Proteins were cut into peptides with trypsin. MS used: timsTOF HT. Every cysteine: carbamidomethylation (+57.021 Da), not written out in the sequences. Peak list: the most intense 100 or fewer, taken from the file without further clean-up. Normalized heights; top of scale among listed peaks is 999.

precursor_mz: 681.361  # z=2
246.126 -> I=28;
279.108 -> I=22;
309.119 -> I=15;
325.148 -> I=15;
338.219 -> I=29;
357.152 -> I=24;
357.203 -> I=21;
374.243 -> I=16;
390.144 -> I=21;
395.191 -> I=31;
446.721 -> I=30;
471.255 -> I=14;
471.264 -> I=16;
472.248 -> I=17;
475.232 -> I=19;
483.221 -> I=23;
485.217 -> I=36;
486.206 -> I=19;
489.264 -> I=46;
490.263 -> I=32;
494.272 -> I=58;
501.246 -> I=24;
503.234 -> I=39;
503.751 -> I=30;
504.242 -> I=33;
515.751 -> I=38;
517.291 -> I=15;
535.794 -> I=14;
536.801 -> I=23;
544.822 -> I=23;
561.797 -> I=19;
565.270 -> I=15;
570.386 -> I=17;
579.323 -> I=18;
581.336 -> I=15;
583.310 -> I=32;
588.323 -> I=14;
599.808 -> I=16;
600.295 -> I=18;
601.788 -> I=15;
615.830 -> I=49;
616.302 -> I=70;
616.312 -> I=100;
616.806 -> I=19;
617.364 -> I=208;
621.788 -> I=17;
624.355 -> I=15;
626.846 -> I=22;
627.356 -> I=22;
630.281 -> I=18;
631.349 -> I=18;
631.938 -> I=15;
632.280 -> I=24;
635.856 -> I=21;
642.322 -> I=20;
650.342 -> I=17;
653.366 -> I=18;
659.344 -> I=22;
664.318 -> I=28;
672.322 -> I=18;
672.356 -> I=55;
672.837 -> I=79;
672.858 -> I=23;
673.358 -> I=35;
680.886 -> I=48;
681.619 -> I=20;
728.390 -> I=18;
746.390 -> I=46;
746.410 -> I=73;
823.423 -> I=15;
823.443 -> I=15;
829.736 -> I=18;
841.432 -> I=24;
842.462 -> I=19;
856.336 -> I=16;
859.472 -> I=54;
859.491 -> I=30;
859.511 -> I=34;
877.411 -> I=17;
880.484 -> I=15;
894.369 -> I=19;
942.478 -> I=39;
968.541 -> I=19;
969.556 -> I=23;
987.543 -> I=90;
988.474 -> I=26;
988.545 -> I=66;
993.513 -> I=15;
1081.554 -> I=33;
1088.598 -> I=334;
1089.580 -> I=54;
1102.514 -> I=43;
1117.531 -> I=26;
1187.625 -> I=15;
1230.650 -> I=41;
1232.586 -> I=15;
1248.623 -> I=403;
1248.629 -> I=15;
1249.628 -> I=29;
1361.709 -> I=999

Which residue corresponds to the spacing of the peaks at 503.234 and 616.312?
Observed 113.078, residue mass 113.084, matched to leucine or isoleucine (L/I).

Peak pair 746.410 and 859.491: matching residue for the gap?
It works out to 113.081, which fits leucine or isoleucine (L/I) (residue mass 113.084).

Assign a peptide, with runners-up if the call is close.
ICTQIEKDQVK
Reliability: 0.99

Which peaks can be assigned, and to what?
246.126 is a2 | 357.152 is b3-H2O | 374.243 is y3 | 390.144 is internal-CTQ | 471.255 is y4-H2O | 472.248 is y4-NH3 | 475.232 is a4 | 485.217 is b4-H2O | 486.206 is b4-NH3 | 489.264 is y4 | 490.263 is y4 M+1 | 494.272 is y8++ | 503.234 is b4 | 535.794 is y9-H2O++ | 588.323 is a5 | 616.302 is y10-NH3++ | 616.312 is b5 | 616.806 is y10-NH3++ M+1 | 617.364 is y5 | 672.356 is precursor-H2O++ | 672.837 is precursor-NH3++ | 672.858 is precursor-H2O++ M+1 | 673.358 is precursor-H2O++ M+2 | 728.390 is y6-H2O | 746.410 is y6 | 842.462 is y7-NH3 | 859.491 is y7 | 969.556 is y8-H2O | 987.543 is y8 | 988.474 is b8 | 988.545 is y8 M+1 | 1088.598 is y9 | 1248.623 is y10 | 1249.628 is y10 M+1 | 1361.709 is precursor

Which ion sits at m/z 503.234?
The m/z 503.234 peak is b4, meaning the first 4 residues (ICTQ), charge 1+.

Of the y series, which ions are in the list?
y3, y4, y5, y6, y7, y8, y9 and y10.

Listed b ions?
b4, b5 and b8.